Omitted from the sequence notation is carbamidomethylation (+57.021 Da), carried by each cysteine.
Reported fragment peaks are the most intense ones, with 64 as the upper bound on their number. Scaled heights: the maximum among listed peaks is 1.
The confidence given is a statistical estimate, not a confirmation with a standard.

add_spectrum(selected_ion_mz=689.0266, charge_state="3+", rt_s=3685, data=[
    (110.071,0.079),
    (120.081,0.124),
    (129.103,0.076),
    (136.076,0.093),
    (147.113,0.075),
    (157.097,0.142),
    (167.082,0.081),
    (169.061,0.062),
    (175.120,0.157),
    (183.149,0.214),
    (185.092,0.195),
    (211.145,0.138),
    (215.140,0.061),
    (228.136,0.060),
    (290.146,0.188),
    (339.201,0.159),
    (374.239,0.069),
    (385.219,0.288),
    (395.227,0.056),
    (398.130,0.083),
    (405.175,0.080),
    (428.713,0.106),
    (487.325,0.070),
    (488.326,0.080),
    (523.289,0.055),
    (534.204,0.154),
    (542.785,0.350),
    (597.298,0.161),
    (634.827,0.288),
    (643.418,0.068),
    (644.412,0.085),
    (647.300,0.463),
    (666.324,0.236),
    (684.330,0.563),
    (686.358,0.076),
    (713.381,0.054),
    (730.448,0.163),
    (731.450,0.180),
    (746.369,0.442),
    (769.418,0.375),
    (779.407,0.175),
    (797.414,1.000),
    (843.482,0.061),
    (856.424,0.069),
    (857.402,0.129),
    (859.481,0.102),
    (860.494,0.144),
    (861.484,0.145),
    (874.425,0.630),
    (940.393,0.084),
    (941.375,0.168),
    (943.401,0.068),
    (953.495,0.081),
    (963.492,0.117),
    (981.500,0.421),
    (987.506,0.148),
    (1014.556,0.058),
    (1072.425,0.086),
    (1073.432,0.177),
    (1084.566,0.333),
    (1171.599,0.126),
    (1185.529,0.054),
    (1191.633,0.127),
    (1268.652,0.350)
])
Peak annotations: 157.10 is internal PS-CO | 167.08 is internal PS-H2O | 175.12 is y1 | 183.15 is internal IP-CO | 185.09 is internal PS | 211.15 is internal IP | 228.14 is internal QV | 290.15 is y2 | 339.20 is internal PIQ | 385.22 is b3 | 395.23 is internal IPSP | 405.18 is y3 | 428.71 is y7-H2O++ | 523.29 is internal PSPIQ | 542.79 is y9++ | 597.30 is b5 | 634.83 is y11++ | 647.30 is y5 | 666.32 is b6-H2O | 684.33 is b6 | 746.37 is y6 | 769.42 is a7 | 779.41 is b7-H2O | 797.41 is b7 | 856.42 is y7-H2O | 857.40 is y7-NH3 | 874.43 is y7 | 963.49 is b9-H2O | 981.50 is b9 | 987.51 is y8 | 1084.57 is y9 | 1171.60 is y10 | 1191.63 is b11 | 1268.65 is y11
Peptide candidates:
* RLDPDSIPSPIQVIEDDR	almost certain, 99%
Monoisotopic mass: 2064.0487 Da; Mass error: +4.5 ppm; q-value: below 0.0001; Residues the ladder does not order: R1-D3, P4-D5, I14-E15

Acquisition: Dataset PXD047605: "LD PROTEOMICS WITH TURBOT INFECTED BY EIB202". The sample is from Scophthalmus maximus. Sample conditions: material: liver lipid droplets; time: 48 hours post-injection; treatment: PBS injection (control). The enzyme used for digestion was trypsin. Spectra were recorded on Q Exactive HF using HCD fragmentation.